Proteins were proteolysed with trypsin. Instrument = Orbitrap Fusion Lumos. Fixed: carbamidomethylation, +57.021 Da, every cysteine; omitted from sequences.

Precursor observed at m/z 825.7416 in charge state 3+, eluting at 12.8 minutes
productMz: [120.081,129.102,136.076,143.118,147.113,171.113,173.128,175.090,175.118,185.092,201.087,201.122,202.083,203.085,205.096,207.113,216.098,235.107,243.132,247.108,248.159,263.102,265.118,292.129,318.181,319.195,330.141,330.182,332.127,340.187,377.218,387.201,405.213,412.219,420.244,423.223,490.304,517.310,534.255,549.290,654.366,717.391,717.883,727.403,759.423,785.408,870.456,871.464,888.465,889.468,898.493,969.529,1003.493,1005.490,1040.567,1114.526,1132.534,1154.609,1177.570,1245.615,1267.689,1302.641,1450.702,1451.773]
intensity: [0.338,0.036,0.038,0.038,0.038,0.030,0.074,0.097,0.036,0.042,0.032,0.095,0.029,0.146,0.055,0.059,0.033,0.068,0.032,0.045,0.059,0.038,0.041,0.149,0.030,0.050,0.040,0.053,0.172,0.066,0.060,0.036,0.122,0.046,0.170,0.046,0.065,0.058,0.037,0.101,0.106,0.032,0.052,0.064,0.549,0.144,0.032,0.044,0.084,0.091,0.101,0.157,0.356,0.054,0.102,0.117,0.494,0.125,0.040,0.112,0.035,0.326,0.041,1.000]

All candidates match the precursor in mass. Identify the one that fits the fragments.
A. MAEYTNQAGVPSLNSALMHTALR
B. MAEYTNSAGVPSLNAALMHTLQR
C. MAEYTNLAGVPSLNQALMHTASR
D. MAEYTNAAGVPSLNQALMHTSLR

Option B: MAEYTNSAGVPSLNAALMHTLQR.

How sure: confident
Fragment ions:
imm(Y) 136.076
a2+ 175.090
y1+ 175.118
b2+ 203.085
internal SAG 216.098
internal NSAG 330.141
b3+ 332.127
internal PSLN 412.219
y4+ 517.310
y5+ 654.366
y13-H2O++ 717.391
y13-NH3++ 717.883
y6+ 785.408
y7+ 898.493
y8+ 969.529
y9+ 1040.567
y10+ 1154.609
y11+ 1267.689
y13+ 1451.773